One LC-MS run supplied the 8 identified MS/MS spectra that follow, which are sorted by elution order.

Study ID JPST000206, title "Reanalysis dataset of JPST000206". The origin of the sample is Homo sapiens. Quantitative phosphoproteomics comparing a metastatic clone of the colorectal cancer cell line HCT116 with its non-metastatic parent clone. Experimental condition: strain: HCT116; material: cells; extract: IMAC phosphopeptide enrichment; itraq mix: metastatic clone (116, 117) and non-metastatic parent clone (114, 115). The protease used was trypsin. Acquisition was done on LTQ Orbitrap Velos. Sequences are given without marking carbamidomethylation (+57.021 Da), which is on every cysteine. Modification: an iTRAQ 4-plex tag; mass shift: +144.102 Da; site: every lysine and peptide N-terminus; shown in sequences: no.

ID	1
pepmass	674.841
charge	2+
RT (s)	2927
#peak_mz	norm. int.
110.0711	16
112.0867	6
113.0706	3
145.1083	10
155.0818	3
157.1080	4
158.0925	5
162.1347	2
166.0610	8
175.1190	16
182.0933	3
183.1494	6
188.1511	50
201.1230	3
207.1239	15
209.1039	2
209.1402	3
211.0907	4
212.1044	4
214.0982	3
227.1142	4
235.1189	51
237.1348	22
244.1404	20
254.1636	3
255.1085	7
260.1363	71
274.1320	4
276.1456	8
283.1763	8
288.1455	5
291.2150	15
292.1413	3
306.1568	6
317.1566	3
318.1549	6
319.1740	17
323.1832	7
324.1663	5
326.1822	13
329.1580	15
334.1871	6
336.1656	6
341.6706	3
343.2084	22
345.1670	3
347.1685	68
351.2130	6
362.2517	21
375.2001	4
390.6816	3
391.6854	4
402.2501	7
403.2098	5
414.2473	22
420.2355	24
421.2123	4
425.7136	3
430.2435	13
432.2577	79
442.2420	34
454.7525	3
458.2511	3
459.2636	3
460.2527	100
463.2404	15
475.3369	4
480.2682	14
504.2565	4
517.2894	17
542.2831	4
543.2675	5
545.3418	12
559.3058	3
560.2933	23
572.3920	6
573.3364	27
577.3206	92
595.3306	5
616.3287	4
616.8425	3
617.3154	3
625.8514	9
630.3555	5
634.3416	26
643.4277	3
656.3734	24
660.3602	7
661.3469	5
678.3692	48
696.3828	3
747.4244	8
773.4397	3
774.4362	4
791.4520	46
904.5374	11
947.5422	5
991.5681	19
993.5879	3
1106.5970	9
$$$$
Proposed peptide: DSLITPHVS(ph)R (very strong)
Measured neutral mass: 1347.667 Da
Order taken from the database: T5-H7, V8-S9
Peak labels: [(110.07, "immonium H"), (112.09, "immonium R-NH3"), (145.11, "cleaved tag"), (157.11, "y1-H2O"), (158.09, "y1-NH3"), (175.12, "y1"), (201.12, "int. SL"), (207.12, "int. PH-CO"), (209.14, "int. HV-CO"), (235.12, "int. PH"), (237.13, "int. HV"), (244.14, "y2-H3PO4"), (260.14, "b1"), (318.15, "int. TPH-H2O"), (319.17, "a2"), (329.16, "b2-H2O"), (334.19, "int. PHV"), (336.17, "int. TPH"), (343.21, "y3-H3PO4"), (347.17, "b2"), (432.26, "a3"), (442.24, "b3-H2O"), (454.75, "b7^2"), (460.25, "b3"), (480.27, "y4-H3PO4"), (545.34, "a4"), (573.34, "b4"), (577.32, "y5-H3PO4"), (625.85, "prec-H3PO4^2"), (656.37, "b5-H2O"), (678.37, "y6-H3PO4"), (791.45, "y7-H3PO4"), (904.54, "y8-H3PO4"), (991.57, "y9-H3PO4")]

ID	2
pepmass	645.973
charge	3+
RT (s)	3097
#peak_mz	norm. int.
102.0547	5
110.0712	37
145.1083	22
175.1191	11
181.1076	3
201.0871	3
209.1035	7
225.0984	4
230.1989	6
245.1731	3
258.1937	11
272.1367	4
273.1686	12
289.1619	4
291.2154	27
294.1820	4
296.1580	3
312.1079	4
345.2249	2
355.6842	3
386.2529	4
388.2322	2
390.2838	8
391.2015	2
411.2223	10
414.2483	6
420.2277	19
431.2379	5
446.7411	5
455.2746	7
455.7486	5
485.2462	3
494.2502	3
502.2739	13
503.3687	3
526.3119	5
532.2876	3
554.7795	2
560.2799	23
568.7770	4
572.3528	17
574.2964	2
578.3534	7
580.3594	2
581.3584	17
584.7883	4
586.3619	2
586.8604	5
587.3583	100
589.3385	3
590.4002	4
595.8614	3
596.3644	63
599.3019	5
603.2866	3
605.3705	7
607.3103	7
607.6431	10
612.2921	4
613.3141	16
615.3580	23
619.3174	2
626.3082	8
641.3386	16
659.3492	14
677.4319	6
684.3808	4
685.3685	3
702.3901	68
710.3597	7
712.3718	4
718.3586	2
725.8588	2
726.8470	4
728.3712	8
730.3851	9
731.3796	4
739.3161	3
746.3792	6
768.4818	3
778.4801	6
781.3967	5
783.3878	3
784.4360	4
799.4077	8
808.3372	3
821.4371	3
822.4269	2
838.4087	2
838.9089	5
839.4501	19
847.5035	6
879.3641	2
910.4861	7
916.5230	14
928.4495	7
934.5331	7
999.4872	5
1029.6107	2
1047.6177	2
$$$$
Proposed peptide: QLS(ph)ADSAEAHSLNVNR (very strong)
Measured neutral mass: 1934.897 Da
Order taken from the database: S3-D5, S6-E8
Peak labels: [(102.05, "immonium E"), (110.07, "immonium H"), (145.11, "cleaved tag"), (175.12, "y1"), (181.11, "int. AH-CO"), (201.09, "int. AE"), (209.10, "int. AH"), (225.10, "int. HS"), (245.17, "a1"), (272.14, "y2-NH3"), (273.17, "b1"), (289.16, "y2"), (386.25, "b2"), (388.23, "y3"), (411.22, "y7-H2O^2"), (420.23, "y7^2"), (446.74, "y8-H2O^2"), (455.27, "b3-H3PO4"), (455.75, "y8^2"), (485.25, "y4-NH3"), (502.27, "y4"), (526.31, "b4-H3PO4"), (568.78, "b10-H3PO4^2"), (599.30, "y11^2"), (612.29, "b11-H3PO4^2"), (613.31, "prec-H3PO4^3"), (615.36, "y5"), (641.34, "b5-H3PO4"), (684.38, "y6-H2O"), (685.37, "y6-NH3"), (702.39, "y6"), (725.86, "b13-H3PO4^2"), (726.85, "y14-H3PO4^2"), (728.37, "b6-H3PO4"), (739.32, "b5"), (783.39, "y15-H3PO4^2"), (799.41, "b7-H3PO4"), (808.34, "b6-H2O"), (821.44, "y7-H2O"), (822.43, "y7-NH3"), (839.45, "y7"), (910.49, "y8"), (928.45, "b8-H3PO4"), (999.49, "b9-H3PO4")]

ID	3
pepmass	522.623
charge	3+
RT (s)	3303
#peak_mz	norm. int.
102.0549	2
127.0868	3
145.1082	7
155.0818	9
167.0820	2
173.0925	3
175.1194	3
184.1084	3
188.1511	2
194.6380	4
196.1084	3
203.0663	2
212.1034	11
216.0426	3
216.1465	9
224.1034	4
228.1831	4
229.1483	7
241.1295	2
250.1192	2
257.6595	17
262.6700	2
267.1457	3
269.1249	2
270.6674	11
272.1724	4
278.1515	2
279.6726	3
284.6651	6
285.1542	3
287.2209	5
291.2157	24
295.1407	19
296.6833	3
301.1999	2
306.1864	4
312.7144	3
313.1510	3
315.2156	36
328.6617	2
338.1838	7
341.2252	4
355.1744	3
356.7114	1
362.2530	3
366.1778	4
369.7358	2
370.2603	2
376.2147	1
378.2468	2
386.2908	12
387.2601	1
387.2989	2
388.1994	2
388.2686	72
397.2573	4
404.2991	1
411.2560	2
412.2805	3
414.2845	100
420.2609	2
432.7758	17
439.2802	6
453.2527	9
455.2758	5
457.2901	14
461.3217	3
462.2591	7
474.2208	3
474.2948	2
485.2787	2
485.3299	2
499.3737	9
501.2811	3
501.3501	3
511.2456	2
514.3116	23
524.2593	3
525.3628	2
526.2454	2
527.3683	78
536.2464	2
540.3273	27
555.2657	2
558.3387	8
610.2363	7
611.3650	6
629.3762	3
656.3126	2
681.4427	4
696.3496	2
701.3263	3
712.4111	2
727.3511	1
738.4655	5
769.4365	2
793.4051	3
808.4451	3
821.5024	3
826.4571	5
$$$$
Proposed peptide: AVVLPGGTATS(ph)PK (very strong)
Measured neutral mass: 1564.847 Da
Order taken from the database: P5-G6
Peak labels: [(127.09, "int. PG-CO"), (145.11, "cleaved tag"), (155.08, "int. PG"), (173.09, "int. TA"), (188.15, "a1"), (194.64, "y2^2"), (212.10, "int. PGG"), (216.15, "b1"), (229.15, "y3-H3PO4^2"), (279.67, "y4-H3PO4^2"), (287.22, "a2"), (291.22, "y1"), (313.15, "int. PGGT"), (315.22, "b2"), (328.66, "y4^2"), (355.17, "y5-H2O^2"), (370.26, "y2-H2O"), (386.29, "a3"), (387.30, "a3 M+1"), (388.27, "y2"), (414.28, "b3"), (457.29, "y3-H3PO4"), (499.37, "a4"), (511.25, "y9-H2O^2"), (527.37, "b4"), (555.27, "y3"), (558.34, "y4-H3PO4"), (629.38, "y5-H3PO4"), (656.31, "y4"), (681.44, "b6"), (727.35, "y5"), (738.47, "b7"), (821.50, "b8-H2O")]

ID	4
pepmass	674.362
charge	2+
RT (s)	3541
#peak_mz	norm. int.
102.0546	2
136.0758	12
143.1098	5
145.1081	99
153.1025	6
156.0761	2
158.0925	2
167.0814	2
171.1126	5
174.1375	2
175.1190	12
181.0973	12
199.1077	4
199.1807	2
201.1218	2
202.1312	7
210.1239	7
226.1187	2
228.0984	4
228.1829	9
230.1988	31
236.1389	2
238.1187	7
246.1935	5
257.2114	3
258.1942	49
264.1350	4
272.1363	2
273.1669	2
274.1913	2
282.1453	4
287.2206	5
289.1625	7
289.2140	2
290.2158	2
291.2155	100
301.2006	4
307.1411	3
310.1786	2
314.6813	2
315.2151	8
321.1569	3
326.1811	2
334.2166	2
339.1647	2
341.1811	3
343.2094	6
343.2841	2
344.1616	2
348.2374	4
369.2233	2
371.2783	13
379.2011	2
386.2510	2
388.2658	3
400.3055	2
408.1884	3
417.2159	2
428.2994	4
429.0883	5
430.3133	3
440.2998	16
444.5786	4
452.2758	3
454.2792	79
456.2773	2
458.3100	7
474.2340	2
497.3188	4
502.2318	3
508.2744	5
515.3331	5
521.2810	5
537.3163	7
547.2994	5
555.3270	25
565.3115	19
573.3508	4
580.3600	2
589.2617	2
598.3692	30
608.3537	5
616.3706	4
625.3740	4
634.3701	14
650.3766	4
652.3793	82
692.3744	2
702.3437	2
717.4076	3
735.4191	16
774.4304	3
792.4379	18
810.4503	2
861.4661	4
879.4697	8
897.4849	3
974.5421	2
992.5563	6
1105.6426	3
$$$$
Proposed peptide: ILSGT(ph)PTYK (very strong)
Measured neutral mass: 1346.709 Da
Order taken from the database: none
Peak labels: [(136.08, "immonium Y"), (145.11, "cleaved tag"), (171.11, "int. PT-CO"), (181.10, "int. PT-H2O"), (199.11, "int. PT"), (201.12, "int. LS"), (230.20, "a1"), (258.19, "b1"), (274.19, "y1-NH3"), (291.22, "y1"), (343.28, "a2"), (371.28, "b2"), (430.31, "a3"), (440.30, "b3-H2O"), (454.28, "y2"), (458.31, "b3"), (497.32, "b4-H2O"), (515.33, "b4"), (537.32, "y3-H2O"), (555.33, "y3"), (598.37, "b5-H3PO4"), (625.37, "prec-H3PO4^2"), (634.37, "y4-H2O"), (652.38, "y4"), (735.42, "y5-H3PO4"), (792.44, "y6-H3PO4"), (879.47, "y7-H3PO4"), (992.56, "y8-H3PO4")]

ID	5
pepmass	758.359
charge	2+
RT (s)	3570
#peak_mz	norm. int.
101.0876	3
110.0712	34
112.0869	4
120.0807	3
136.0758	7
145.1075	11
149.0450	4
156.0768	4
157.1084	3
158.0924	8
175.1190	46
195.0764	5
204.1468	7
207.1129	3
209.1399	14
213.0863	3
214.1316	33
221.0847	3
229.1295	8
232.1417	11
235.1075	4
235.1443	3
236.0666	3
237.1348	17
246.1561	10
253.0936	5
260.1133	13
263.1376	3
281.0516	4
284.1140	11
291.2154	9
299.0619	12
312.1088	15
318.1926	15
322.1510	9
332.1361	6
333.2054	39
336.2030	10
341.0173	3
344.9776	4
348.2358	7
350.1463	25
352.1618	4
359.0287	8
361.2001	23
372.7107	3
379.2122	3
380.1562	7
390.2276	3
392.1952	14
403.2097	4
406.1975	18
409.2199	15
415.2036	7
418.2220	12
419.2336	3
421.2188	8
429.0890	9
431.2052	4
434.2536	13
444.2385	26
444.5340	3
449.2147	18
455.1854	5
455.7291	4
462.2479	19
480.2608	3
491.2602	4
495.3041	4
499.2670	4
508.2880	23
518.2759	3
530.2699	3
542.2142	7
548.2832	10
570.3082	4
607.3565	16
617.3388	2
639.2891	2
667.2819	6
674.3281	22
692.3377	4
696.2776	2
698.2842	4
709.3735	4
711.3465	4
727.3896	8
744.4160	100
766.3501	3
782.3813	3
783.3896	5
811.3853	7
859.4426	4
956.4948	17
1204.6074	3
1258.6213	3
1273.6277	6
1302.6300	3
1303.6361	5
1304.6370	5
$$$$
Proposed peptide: S(ph)FTPDHVVYAR (strong); SFT(ph)PDHVVYAR (very weak)
Same sequence; the site is what is uncertain.
Measured neutral mass: 1514.703 Da
Order taken from the database: F2-T3
Peak labels for the first candidate: [(110.07, "immonium H"), (112.09, "immonium R-NH3"), (120.08, "immonium F"), (136.08, "immonium Y"), (145.11, "cleaved tag"), (157.11, "y1-H2O"), (158.09, "y1-NH3"), (175.12, "y1"), (207.11, "int. YA-CO"), (209.14, "int. HV-CO"), (213.09, "int. PD"), (229.13, "y2-NH3"), (235.11, "int. YA"), (235.14, "int. VY-CO"), (237.13, "int. HV"), (246.16, "y2"), (253.09, "int. DH"), (263.14, "int. VY"), (284.11, "a1"), (312.11, "b1"), (336.20, "int. HVV"), (350.15, "int. PDH"), (352.16, "int. DHV"), (361.20, "b2-H3PO4"), (372.71, "y6^2"), (392.20, "y3-NH3"), (406.20, "b6-H3PO4^2"), (409.22, "y3"), (421.22, "y7-H2O^2"), (449.21, "int. PDHV"), (455.19, "b6^2"), (455.73, "b7-H3PO4^2"), (462.25, "b3-H3PO4"), (491.26, "y4-NH3"), (499.27, "int. HVVY"), (508.29, "y4"), (542.21, "b3-H2O"), (548.28, "int. PDHVV"), (607.36, "y5"), (674.33, "b5-H3PO4"), (709.37, "prec-H3PO4^2"), (711.35, "int. PDHVVY"), (727.39, "y6-NH3"), (744.42, "y6"), (811.39, "b6-H3PO4"), (859.44, "y7"), (956.49, "y8"), (1204.61, "y10")]

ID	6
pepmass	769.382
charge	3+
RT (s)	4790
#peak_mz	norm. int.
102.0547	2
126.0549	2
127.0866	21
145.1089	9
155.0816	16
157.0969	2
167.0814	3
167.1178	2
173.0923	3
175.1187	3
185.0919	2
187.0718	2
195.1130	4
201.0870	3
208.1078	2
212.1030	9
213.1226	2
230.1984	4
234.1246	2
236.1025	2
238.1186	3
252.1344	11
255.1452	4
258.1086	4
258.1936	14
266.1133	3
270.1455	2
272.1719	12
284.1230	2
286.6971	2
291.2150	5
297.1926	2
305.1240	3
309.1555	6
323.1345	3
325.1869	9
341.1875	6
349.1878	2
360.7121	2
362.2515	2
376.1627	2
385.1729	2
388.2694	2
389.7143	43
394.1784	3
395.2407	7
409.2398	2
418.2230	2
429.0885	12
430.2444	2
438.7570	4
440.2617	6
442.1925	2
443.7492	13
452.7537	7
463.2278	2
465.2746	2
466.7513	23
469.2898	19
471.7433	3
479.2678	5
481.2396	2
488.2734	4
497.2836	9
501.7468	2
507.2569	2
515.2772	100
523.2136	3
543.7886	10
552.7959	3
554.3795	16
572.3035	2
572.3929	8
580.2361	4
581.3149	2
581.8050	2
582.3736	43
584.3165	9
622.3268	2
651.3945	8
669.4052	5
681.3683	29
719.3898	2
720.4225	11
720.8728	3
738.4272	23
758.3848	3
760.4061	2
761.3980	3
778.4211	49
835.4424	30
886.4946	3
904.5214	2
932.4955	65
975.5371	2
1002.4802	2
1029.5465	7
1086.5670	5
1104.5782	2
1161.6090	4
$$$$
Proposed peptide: LPNLSS(ph)PSAEGPPGPPSGPAPR (strong); LPNLSSPS(ph)AEGPPGPPSGPAPR (very weak)
Same sequence; the site is what is uncertain.
Measured neutral mass: 2305.124 Da
Order taken from the database: P2-N3, S6-E10, P19-A20
Peak labels for the first candidate: [(102.05, "immonium E"), (127.09, "int. GP-CO"), (145.11, "cleaved tag"), (155.08, "int. GP"), (157.10, "int. PS-CO"), (167.08, "int. PS-H2O"), (167.12, "int. PP-CO"), (173.09, "int. AE-CO"), (175.12, "y1"), (185.09, "int. PS"), (187.07, "int. EG"), (195.11, "int. PP"), (201.09, "int. AE"), (212.10, "int. PN"), (230.20, "a1"), (252.13, "int. GPP"), (255.15, "y2-NH3"), (258.11, "int. AEG"), (258.19, "b1"), (266.11, "int. EGP-H2O"), (272.17, "y2"), (284.12, "int. EGP"), (309.16, "int. GPPG"), (325.19, "int. PNL"), (341.19, "y7^2"), (349.19, "int. PPGP"), (385.17, "int. PSAE"), (389.71, "y8^2"), (418.22, "y9^2"), (440.26, "y4"), (442.19, "int. PSAEG"), (466.75, "y10^2"), (469.29, "b3"), (497.28, "y5"), (507.26, "int. PPSGPA"), (515.28, "y11^2"), (543.79, "y12^2"), (554.38, "a4"), (582.37, "b4"), (584.32, "y6"), (651.39, "b5-H2O"), (669.41, "b5"), (681.37, "y7"), (738.43, "b6-H3PO4"), (760.41, "y8-H2O"), (761.40, "y8-NH3"), (778.42, "y8"), (835.44, "y9"), (932.50, "y10"), (1002.48, "b8-H2O"), (1029.55, "y11"), (1086.57, "y12")]

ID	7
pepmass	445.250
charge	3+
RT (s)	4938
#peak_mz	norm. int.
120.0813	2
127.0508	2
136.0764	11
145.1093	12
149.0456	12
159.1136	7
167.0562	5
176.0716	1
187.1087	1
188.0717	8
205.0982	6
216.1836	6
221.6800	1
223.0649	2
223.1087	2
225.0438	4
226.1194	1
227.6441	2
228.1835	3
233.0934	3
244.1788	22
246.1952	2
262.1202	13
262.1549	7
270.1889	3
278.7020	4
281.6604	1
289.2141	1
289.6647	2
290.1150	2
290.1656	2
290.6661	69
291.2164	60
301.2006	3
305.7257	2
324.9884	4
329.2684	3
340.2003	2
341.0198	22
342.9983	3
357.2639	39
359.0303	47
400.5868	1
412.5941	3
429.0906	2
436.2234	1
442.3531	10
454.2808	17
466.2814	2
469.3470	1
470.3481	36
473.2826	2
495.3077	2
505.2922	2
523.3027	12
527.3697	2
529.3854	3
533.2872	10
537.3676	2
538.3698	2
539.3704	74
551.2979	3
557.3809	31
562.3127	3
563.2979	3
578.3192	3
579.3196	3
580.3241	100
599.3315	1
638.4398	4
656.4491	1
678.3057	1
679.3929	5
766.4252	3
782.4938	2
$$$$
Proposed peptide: VLISVGS(ph)YK (very strong)
Measured neutral mass: 1332.728 Da
Order taken from the database: G6-S7
Peak labels: [(136.08, "immonium Y"), (145.11, "cleaved tag"), (159.11, "int. SV-CO"), (187.11, "int. SV"), (216.18, "a1"), (227.64, "y2^2"), (244.18, "b1"), (262.15, "y3-H3PO4^2"), (290.67, "y4-H3PO4^2"), (291.22, "y1"), (329.27, "a2"), (340.20, "y5-H3PO4^2"), (357.26, "b2"), (412.59, "prec-H3PO4^3"), (442.35, "a3"), (454.28, "y2"), (470.35, "b3"), (523.30, "y3-H3PO4"), (529.39, "a4"), (539.37, "b4-H2O"), (557.38, "b4"), (580.32, "y4-H3PO4"), (638.44, "b5-H2O"), (656.45, "b5"), (678.31, "y4"), (679.39, "y5-H3PO4"), (766.43, "y6-H3PO4"), (782.49, "b7-H3PO4")]

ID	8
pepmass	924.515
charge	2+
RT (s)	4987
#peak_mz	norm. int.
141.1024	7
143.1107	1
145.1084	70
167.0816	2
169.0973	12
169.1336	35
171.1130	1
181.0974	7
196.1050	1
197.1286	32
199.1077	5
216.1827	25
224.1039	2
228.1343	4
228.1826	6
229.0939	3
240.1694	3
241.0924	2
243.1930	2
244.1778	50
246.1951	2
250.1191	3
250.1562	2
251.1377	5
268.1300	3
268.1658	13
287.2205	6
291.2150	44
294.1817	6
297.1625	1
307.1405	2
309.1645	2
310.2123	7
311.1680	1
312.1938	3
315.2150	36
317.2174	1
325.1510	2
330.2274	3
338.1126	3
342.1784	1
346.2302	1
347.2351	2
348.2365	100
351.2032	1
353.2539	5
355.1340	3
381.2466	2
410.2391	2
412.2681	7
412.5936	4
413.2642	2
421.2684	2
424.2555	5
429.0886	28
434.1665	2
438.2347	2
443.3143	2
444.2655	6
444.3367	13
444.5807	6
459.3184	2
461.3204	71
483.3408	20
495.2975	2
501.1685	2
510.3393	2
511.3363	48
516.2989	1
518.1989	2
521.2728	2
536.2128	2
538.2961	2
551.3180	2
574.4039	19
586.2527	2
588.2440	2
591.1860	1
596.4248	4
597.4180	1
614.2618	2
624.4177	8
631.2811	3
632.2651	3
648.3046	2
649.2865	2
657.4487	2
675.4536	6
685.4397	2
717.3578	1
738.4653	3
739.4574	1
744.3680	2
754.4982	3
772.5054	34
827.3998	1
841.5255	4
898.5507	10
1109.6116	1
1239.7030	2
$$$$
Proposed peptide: VAPVINNGS(ph)PTILGK (very strong)
Measured neutral mass: 1847.015 Da
Order taken from the database: N7-S9
Peak labels: [(141.10, "int. AP-CO"), (145.11, "cleaved tag"), (169.10, "int. AP"), (169.13, "int. PV-CO"), (171.11, "int. LG"), (181.10, "int. PT-H2O"), (197.13, "int. PV"), (199.11, "int. PT"), (216.18, "a1"), (228.13, "int. IN"), (229.09, "int. NN"), (244.18, "b1"), (268.17, "int. APV"), (287.22, "a2"), (291.22, "y1"), (294.18, "int. PTI-H2O"), (310.21, "int. PVI"), (312.19, "int. PTI"), (315.22, "b2"), (330.23, "y2-H2O"), (342.18, "int. INN"), (348.24, "y2"), (381.25, "int. APVI"), (412.27, "b3"), (413.26, "b3 M+1"), (421.27, "y7-H3PO4^2"), (424.26, "int. PVIN"), (443.31, "y3-H2O"), (461.32, "y3"), (483.34, "a4"), (511.34, "b4"), (538.30, "int. PVINN"), (574.40, "y4"), (596.42, "a5"), (597.42, "a5 M+1"), (624.42, "b5"), (675.45, "y5"), (738.47, "b6"), (739.46, "b6 M+1"), (754.50, "y6-H2O"), (772.51, "y6"), (841.53, "y7-H3PO4"), (898.55, "y8-H3PO4")]